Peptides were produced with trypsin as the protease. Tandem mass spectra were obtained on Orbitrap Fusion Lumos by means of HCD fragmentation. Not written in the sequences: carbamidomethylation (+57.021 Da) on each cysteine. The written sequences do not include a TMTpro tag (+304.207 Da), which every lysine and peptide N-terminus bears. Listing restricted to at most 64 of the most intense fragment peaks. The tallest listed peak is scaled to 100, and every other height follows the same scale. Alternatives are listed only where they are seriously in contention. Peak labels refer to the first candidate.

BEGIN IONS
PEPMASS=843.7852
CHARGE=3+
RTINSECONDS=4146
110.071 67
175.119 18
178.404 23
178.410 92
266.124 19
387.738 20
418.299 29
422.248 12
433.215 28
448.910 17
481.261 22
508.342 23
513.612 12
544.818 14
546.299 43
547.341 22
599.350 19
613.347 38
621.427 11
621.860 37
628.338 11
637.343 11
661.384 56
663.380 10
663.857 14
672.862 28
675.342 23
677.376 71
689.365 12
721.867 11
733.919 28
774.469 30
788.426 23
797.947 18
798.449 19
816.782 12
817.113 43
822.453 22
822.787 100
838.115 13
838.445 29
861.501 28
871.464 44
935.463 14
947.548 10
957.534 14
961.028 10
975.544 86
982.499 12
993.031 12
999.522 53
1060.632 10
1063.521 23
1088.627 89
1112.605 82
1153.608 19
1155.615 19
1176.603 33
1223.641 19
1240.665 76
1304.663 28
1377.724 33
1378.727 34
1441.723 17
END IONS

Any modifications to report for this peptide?
Yes, it carries oxidation on M12.

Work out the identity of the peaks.
110.071: imm. H; 175.119: y1+; 266.124: int. HQ; 418.299: b1+; 433.215: y4+; 546.299: y5+; 547.341: b2+; 613.347: b8++; 661.384: b3+; 675.342: y6+; 677.376: b9++; 733.919: b10++; 774.469: b4+; 788.426: y7+; 797.947: b11++; 798.449: b11++ isotope; 822.453: parent-CH4SO+++; 838.115: parent-NH3+++; 838.445: parent-NH3+++ isotope; 861.501: b5+; 871.464: b12++; 935.463: y8+; 947.548: a6+; 957.534: b6-H2O+; 975.544: b6+; 999.522: y9-CH4SO+; 1060.632: a7+; 1063.521: y9+; 1088.627: b7+; 1112.605: y10-CH4SO+; 1176.603: y10+; 1240.665: y11-CH4SO+; 1304.663: y11+; 1377.724: y12-CH4SO+; 1378.727: y12-CH4SO+ isotope; 1441.723: y12+

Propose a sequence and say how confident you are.
IENLSNLHQLQM(+15.99)LELGSNR
Probability correct: 99%

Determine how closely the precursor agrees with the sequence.
m/z (calc) = 843.7853; error = -0.2 ppm.

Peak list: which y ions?
y1, y4, y5, y6, y7, y8, y9, y10, y11 and y12.